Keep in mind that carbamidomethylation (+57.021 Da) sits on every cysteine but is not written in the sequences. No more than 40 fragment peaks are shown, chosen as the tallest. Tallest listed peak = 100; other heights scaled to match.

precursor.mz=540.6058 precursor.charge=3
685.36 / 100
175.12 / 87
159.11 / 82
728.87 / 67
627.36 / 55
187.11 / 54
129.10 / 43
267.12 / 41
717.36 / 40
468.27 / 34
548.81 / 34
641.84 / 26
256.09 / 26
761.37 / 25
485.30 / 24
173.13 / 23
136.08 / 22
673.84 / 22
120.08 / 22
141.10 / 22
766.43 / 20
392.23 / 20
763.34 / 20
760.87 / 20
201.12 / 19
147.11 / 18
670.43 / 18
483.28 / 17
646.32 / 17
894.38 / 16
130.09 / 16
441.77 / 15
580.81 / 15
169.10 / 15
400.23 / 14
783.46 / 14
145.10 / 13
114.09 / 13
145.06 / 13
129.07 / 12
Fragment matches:
175.12,y1 +R
485.30,y4 +PGR
783.46,y8
392.23,y8²⁺
441.77,y9²⁺ +V
580.81,y11²⁺ +M[Oxidation]M
673.84,y13²⁺ +GE
717.36,y14²⁺ +S
760.87,y15²⁺ +S
187.11,b2 +VS
468.27,y4-NH3
766.43,y8-NH3
548.81,y11-CH4SO²⁺
641.84,y13-CH4SO²⁺
685.36,y14-CH4SO²⁺
728.87,y15-CH4SO²⁺
169.10,b2-H2O
159.11,a2
145.06,internal SG
761.37,y15²⁺ 13C
Top hit: VSSGEM[Oxidation]MVGGLAPGRR [fair, 65%]; VSSGEMM[Oxidation]VGGLAPGRR [speculative, 35%]
Same sequence; the site is what is uncertain.
Source protein: Glial fibrillary acidic protein (GFAP, P14136)
Location: 15-30

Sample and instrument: Sample source (organism): Homo sapiens. The fragments were produced by HCD.